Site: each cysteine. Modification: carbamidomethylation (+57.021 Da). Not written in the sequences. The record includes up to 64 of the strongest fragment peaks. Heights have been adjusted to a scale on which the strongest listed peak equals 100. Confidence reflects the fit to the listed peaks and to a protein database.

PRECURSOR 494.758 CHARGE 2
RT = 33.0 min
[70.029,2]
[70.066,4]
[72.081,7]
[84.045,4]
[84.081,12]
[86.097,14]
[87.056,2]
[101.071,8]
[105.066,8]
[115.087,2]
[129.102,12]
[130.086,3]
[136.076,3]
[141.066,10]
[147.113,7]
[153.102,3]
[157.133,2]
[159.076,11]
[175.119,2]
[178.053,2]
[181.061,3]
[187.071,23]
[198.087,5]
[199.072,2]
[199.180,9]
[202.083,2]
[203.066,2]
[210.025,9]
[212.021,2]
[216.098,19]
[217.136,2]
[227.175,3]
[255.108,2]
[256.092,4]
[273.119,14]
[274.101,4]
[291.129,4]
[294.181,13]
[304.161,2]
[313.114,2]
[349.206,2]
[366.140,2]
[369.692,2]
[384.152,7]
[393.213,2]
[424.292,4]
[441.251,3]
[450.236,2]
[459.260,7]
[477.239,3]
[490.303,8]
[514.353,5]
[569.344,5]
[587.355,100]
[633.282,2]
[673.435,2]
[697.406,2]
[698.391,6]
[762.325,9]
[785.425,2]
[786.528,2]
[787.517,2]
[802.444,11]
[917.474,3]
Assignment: ADSQPPVFK, probability 99%
Mods: none; Elemental formula: C45H69N11O14; Theoretical neutral mass: 987.5025 Da; Share of listed intensity explained: 64%; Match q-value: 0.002; Measured neutral mass: 987.501 Da; Cleavage: one end was not made by the enzyme; Residues whose order the peaks leave open: P6-V7
Assignments:
[70.029,2] [?]
[70.066,4] [imm(P)]
[72.081,7] [imm(V)]
[84.045,4] [imm(Q-NH3)]
[84.081,12] [imm(K-NH3)]
[86.097,14] [?]
[87.056,2] [?]
[101.071,8] [imm(Q)]
[105.066,8] [?]
[115.087,2] [?]
[129.102,12] [y1-H2O]
[130.086,3] [y1-NH3]
[136.076,3] [?]
[141.066,10] [?]
[147.113,7] [y1]
[153.102,3] [?]
[157.133,2] [?]
[159.076,11] [a2]
[175.119,2] [?]
[178.053,2] [?]
[181.061,3] [?]
[187.071,23] [b2]
[198.087,5] [internal SQ-H2O]
[199.072,2] [?]
[199.180,9] [?]
[202.083,2] [?]
[203.066,2] [internal DS]
[210.025,9] [?]
[212.021,2] [?]
[216.098,19] [internal SQ]
[217.136,2] [?]
[227.175,3] [?]
[255.108,2] [?]
[256.092,4] [b3-H2O]
[273.119,14] [?]
[274.101,4] [b3]
[291.129,4] [?]
[294.181,13] [y2]
[304.161,2] [?]
[313.114,2] [?]
[349.206,2] [?]
[366.140,2] [?]
[369.692,2] [?]
[384.152,7] [b4-H2O]
[393.213,2] [y7-NH3++]
[424.292,4] [?]
[441.251,3] [internal PPVF]
[450.236,2] [y8-H2O++]
[459.260,7] [?]
[477.239,3] [?]
[490.303,8] [y4]
[514.353,5] [?]
[569.344,5] [?]
[587.355,100] [y5]
[633.282,2] [?]
[673.435,2] [?]
[697.406,2] [?]
[698.391,6] [y6-NH3]
[762.325,9] [?]
[785.425,2] [y7-NH3]
[786.528,2] [?]
[787.517,2] [?]
[802.444,11] [y7]
[917.474,3] [y8]

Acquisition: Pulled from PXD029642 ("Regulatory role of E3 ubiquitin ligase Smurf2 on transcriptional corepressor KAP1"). The sample analysed here came from Homo sapiens. Sample conditions: strain: HEK293T; material: cells; genotype: FLAG-KAP1 overexpression. Cleaved with trypsin. Which instrument and fragmentation? Q Exactive and HCD.